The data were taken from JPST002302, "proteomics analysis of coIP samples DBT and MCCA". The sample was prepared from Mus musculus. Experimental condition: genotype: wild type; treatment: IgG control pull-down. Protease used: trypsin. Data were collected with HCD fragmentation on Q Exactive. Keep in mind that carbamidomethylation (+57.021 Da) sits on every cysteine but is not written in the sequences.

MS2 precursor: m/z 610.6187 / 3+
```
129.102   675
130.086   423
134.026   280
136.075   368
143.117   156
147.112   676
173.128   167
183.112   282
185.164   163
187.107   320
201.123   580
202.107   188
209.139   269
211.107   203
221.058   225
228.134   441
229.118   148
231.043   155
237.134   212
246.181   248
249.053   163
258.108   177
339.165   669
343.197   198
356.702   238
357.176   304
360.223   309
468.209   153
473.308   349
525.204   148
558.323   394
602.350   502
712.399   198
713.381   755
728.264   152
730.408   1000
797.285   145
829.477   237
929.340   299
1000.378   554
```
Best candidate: CSVQ(+0.98)HDSNAVQELDVK
Est. probability: 0.25
Alternative assignments: -
Neutral mass: 1828.834 Da
What each peak is:
```
129.102   675 = y1-H2O
130.086   423 = y1-NH3
134.026   280 = ?
136.075   368 = ?
143.117   156 = ?
147.112   676 = y1
173.128   167 = ?
183.112   282 = ?
185.164   163 = ?
187.107   320 = ?
201.123   580 = ?
202.107   188 = ?
209.139   269 = ?
211.107   203 = ?
221.058   225 = ?
228.134   441 = ?
229.118   148 = ?
231.043   155 = ?
237.134   212 = ?
246.181   248 = y2
249.053   163 = ?
258.108   177 = ?
339.165   669 = internal VQE-H2O
343.197   198 = y3-H2O
356.702   238 = ?
357.176   304 = internal VQE
360.223   309 = ?
468.209   153 = ?
473.308   349 = ?
525.204   148 = ?
558.323   394 = ?
602.350   502 = ?
712.399   198 = ?
713.381   755 = y6-H2O
728.264   152 = b6
730.408   1000 = ?
797.285   145 = b7-H2O
829.477   237 = ?
929.340   299 = b8
1000.378   554 = b9
```